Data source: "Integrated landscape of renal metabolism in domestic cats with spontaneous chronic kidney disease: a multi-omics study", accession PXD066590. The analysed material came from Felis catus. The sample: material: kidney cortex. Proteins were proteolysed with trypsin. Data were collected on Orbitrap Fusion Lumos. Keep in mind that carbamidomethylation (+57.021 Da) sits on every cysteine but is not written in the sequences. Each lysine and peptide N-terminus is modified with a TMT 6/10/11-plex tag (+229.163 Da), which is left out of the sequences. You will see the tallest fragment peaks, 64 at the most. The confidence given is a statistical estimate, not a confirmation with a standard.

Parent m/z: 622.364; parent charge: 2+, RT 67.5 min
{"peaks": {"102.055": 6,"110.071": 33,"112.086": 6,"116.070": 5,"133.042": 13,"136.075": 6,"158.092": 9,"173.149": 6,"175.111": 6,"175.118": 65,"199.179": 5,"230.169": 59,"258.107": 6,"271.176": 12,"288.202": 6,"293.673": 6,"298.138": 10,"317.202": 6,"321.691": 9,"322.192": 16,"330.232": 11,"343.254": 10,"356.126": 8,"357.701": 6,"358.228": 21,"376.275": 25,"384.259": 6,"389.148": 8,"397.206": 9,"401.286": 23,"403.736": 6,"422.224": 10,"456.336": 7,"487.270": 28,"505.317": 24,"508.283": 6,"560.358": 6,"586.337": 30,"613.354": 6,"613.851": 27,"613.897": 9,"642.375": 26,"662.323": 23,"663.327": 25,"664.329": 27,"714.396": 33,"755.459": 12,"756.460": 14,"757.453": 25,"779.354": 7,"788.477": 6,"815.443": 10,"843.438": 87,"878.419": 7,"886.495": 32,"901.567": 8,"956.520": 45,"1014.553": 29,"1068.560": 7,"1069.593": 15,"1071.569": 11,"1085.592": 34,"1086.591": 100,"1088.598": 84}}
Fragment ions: 102.055 immonium E; 112.086 immonium R-NH3; 158.092 y1-NH3; 175.118 y1; 230.169 cleaved tag; 271.176 y2-NH3; 288.202 y2; 330.232 a1; 358.228 b1; 384.259 y3-NH3; 401.286 y3; 487.270 b2; 586.337 b3; 613.354 precursor-H2O(2+); 613.851 precursor-NH3(2+); 714.396 b4; 757.453 y6; 815.443 a5; 843.438 b5; 886.495 y7; 956.520 b6
Rank 1: QEVQELLR
Confidence: confident, 99%
Next best: n/a
Chemical formula: C51[13C]4H95N14[15N]O17 | Matched intensity: 44% | Backbone bonds with an ion: 7 of 7 | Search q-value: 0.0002 | Observed mass: 1242.713 Da | Stretches of unproven order: none